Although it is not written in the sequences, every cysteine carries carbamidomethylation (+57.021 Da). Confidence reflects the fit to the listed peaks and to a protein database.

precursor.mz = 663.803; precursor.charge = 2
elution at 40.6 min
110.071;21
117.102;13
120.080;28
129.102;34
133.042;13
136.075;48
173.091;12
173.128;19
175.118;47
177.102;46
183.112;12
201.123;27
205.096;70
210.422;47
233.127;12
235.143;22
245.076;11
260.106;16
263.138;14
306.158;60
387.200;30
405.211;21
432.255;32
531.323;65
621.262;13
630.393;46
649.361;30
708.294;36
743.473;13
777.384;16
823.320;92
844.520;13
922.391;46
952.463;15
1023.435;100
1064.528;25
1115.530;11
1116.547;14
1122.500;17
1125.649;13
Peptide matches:
* GFVTVDSAEDMR (99%)
Theoretical neutral mass: 1325.5922 Da
Backbone bonds with an ion: 8 of 11
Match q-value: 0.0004
Specificity: one end was not made by the enzyme
Peak identities: 1023.435: y9, 823.320: y7, 205.096: b2, 306.158: y2, 175.118: y1, 177.102: a2, 922.391: y8, 708.294: y6, 387.200: b4-H2O, 120.080: imm(F), 201.123: int VT, 405.211: b4, 173.128: int VT-CO, 1122.500: y10, 621.262: y5, 183.112: int VT-H2O, 245.076: int ED

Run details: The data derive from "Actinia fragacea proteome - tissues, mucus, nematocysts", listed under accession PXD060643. Sample from Actinia fragacea. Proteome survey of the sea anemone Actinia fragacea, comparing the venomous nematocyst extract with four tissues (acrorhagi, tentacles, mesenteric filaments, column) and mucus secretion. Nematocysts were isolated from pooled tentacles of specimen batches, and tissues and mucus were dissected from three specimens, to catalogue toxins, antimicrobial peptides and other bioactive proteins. The sample was digested using trypsin. The instrument used was Q Exactive HF.